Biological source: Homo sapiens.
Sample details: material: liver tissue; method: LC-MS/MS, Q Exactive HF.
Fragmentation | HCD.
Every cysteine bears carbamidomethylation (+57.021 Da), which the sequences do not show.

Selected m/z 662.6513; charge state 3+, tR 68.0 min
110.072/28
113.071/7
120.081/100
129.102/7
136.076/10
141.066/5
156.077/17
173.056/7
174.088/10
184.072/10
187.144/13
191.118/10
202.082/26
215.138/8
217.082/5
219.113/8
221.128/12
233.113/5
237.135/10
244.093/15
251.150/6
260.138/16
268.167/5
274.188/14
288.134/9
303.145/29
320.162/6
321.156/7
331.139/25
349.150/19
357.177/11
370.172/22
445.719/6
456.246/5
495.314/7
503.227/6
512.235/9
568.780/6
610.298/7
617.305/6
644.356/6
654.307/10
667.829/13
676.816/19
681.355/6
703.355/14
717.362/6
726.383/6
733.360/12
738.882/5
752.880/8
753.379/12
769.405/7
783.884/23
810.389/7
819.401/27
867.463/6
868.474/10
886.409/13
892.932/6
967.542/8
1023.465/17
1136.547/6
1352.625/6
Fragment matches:
- 110.072: imm H
- 120.081: imm F
- 174.088: a(2)
- 184.072: b(2)-H2O
- 187.144: int(TL-CO)
- 191.118: int(FA-CO)
- 202.082: b(2)
- 215.138: int(TL)
- 217.082: int(SE)
- 219.113: int(FA)
- 233.113: y(2)
- 237.135: int(HV)
- 251.150: int(LH)
- 320.162: int(TFA)
- 321.156: a(3)
- 331.139: b(3)-H2O
- 349.150: b(3)
- 370.172: y(3)
- 503.227: b(5)-H2O
- 512.235: y(8)++
- 568.780: y(9)++
- 676.816: y(11)++
- 726.383: y(6)
- 733.360: y(12)++
- 783.884: y(13)++
- 810.389: y(14)-H2O++
- 819.401: y(14)++
- 886.409: y(7)
- 892.932: y(15)++
- 1023.465: y(8)
- 1136.547: y(9)
- 1352.625: y(11)
Call: [Carbamyl]-GTFATLSELHCDKLHVD - confident, 99%
PTMs: carbamylation on the N-terminus | Chemical formula: C85H132N24O29S | Share of listed intensity explained: 61% | Protein: Hemoglobin subunit beta (HBB, P68871) | Organism: Homo sapiens | Precursor neutral mass: 1984.932 Da | Order taken from the database: G1-T2, S7-E8, D12-L14, V16-D17